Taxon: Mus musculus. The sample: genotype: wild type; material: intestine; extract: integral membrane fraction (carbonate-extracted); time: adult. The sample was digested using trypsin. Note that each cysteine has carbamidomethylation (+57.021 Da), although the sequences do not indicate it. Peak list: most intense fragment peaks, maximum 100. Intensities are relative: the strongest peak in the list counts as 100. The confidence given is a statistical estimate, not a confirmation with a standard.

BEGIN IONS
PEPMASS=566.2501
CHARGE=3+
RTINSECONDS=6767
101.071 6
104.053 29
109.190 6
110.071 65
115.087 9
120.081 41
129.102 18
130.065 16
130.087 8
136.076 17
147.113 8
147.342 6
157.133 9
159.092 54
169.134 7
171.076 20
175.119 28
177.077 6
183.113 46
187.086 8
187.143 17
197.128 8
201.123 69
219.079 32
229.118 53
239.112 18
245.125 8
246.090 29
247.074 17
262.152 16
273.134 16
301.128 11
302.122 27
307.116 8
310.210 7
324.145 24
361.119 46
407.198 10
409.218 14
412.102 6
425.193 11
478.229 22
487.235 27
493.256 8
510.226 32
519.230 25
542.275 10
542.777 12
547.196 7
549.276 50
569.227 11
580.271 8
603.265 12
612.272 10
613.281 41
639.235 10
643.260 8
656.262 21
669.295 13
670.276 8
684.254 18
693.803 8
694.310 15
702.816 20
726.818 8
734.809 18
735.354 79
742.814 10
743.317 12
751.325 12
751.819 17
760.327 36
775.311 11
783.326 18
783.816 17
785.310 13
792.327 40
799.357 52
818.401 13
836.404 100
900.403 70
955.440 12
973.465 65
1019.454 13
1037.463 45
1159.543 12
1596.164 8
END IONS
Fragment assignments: 175.119 y1+ +R, 262.152 y2+ +S, 409.218 y3+ +F, 613.281 y5+ +GM[+15.9949], 799.357 y6+ +W, 900.403 y7+ +T, 1037.463 y8+ +H, 519.230 y8++, 612.272 y9++ +W, 669.295 y10++ +N, 734.809 y11++ +M, 792.327 y12++ +D, 229.118 b2+ +ID, 245.125 y2-NH3+, 549.276 y5-CH4SO+, 735.354 y6-CH4SO+, 836.404 y7-CH4SO+, 973.465 y8-CH4SO+, 1019.454 y8-H2O+, 487.235 y8-CH4SO++, 510.226 y8-H2O++, 1159.543 y9-CH4SO+, 580.271 y9-CH4SO++, 603.265 y9-H2O++, 702.816 y11-CH4SO++, 760.327 y12-CH4SO++, 783.326 y12-H2O++, 783.816 y12-NH3++, 643.260 b5-NH3+, 201.123 a2+, 219.079 int(DM-CO), 239.112 int(HT), 246.090 int(MN), 247.074 int(DM), 273.134 int(NW-CO), 301.128 int(NW), 324.145 int(WH), 361.119 int(DMN), 425.193 int(WHT), 547.196 int(DMNW), 569.227 int(MNWH), 104.053 imm(M), 110.071 imm(H), 120.081 imm(F), 159.092 imm(W)
Best hit: IDMNWHTWGM[+15.9949]FSR
Estimated confidence: very high
Modifications: oxidation on M10
Chemical formula: C76H105N21O20S2
Calculated mass: 1695.7286 Da
Intensity explained: 73%
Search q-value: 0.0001
Protein match: Sucrase-isomaltase, intestinal (Mgam, A0A571BF69)
Protein's organism: Mus musculus
Residues the ladder does not order: G9-M10